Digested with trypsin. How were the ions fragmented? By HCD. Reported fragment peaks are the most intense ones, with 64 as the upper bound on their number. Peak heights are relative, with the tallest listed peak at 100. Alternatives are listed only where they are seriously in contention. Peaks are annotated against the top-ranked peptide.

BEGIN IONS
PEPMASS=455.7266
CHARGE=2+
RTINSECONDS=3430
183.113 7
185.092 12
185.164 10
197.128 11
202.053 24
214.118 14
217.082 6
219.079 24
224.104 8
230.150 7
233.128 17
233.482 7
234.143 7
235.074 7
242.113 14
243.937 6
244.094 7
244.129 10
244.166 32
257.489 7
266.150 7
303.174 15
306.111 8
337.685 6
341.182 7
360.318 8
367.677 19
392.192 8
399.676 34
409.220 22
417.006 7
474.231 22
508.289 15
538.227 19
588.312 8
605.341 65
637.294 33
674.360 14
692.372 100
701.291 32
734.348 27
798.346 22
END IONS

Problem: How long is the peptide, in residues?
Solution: Peptide length = 8 residues.

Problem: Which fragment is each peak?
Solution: 219.08 is b2; 242.11 is b3-CH4SO; 303.17 is y5(2+); 306.11 is b3; 337.69 is y6-H2O(2+); 392.19 is y3-NH3; 409.22 is y3; 508.29 is y4; 588.31 is y5-NH3; 605.34 is y5; 674.36 is y6-H2O; 692.37 is y6

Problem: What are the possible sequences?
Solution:
1. AM(+15.99)SPVFSR (99%)

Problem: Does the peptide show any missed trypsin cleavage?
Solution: None present.

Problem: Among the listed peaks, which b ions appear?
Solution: b2 and b3.